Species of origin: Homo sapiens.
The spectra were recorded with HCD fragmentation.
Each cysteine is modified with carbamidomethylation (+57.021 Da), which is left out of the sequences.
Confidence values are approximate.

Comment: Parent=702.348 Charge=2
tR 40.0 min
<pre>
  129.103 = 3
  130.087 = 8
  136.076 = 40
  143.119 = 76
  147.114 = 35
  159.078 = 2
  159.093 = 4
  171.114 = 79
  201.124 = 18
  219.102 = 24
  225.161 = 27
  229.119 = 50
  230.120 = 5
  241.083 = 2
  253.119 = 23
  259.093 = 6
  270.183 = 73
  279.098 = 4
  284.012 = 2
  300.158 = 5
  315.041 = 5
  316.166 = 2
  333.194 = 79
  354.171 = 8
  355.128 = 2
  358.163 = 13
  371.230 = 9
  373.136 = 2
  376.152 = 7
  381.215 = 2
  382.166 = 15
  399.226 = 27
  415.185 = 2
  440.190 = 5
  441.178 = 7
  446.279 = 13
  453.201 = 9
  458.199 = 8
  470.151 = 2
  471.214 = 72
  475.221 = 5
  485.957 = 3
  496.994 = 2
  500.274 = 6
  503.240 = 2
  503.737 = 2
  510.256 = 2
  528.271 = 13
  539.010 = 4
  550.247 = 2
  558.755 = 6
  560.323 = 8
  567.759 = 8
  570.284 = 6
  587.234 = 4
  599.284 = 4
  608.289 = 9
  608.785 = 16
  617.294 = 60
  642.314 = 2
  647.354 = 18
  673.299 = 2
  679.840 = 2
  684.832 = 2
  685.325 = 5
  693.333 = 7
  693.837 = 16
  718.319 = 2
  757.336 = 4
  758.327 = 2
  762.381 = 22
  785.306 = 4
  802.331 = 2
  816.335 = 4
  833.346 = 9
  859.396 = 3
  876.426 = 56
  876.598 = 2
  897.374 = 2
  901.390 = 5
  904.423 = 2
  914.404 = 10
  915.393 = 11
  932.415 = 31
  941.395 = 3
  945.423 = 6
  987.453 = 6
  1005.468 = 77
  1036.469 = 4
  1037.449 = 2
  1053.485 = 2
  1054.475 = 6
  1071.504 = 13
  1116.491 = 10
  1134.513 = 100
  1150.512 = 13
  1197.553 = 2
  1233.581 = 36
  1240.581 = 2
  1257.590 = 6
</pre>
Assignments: 129.10 y(1)-H2O | 130.09 y(1)-NH3 | 143.12 a(2) | 147.11 y(1) | 159.09 immonium W | 171.11 b(2) | 201.12 int(VE-CO) | 229.12 int(VE) | 241.08 int(EE-H2O) | 259.09 int(EE) | 270.18 b(3) | 316.17 y(2)-NH3 | 333.19 y(2) | 355.13 int(EEN-H2O) | 358.16 int(VEE) | 371.23 a(4) | 373.14 int(EEN) | 381.22 b(4)-H2O | 399.23 b(4) | 446.28 y(3) | 500.27 a(5) | 503.24 y(8) 2+ | 503.74 y(8) 2+ iso1 | 510.26 b(5)-H2O | 528.27 b(5) | 558.76 y(9)-H2O 2+ | 560.32 y(4) | 567.76 y(9) 2+ | 608.29 y(10)-H2O 2+ | 608.79 y(10)-NH3 2+ | 617.29 y(10) 2+ | 642.31 b(6) | 647.35 y(5) | 693.84 prec-NH3 2+ | 757.34 b(7) | 762.38 y(6) | 859.40 y(7)-NH3 | 876.43 y(7) | 941.40 b(9)-NH3 | 987.45 y(8)-H2O | 1005.47 y(8) | 1053.49 b(10)-H2O | 1054.48 b(10)-NH3 | 1071.50 b(10) | 1134.51 y(9) | 1233.58 y(10) | 1257.59 b(11)
Plausible peptides:
1. GIVEENDSNIWK: 0.99
Modified residues: none; Explained intensity: 70%; Protein: Transmembrane protein 182 (TMEM182, Q6ZP80); Taxon: Homo sapiens; Precursor neutral mass: 1402.681 Da; Residues whose order the peaks leave open: G1-I2